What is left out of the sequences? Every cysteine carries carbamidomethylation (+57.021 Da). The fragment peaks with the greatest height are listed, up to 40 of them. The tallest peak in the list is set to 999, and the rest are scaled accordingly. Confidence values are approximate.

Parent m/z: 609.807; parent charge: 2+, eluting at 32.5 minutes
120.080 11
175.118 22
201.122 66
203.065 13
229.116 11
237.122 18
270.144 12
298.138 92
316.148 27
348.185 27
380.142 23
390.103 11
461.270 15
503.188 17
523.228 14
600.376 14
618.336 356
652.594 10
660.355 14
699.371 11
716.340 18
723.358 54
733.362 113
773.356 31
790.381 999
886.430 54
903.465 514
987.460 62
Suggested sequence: DSLLGDGCIIR - 99%
Modified residues: only the fixed ones
Chemical formula: C50H87N15O18S
Bonds covered: 6 of 10
Assignments:
175.118	y1 +R
618.336	y5
733.362	y6 +D
790.381	y7 +G
903.465	y8 +L
203.065	b2 +DS
316.148	b3 +L
716.340	y6-NH3
773.356	y7-NH3
298.138	b3-H2O
201.122	int(SL)
390.103	int(GDGC)

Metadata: Derived from Polytomella sp. SAG 198.80. Sample conditions: strain: SAG 198.80; material: cells; medium: HAP medium with acetate (1 gC/L); time: exponential growth phase. Proteolysis was carried out with trypsin. Instrument used: Q Exactive HF.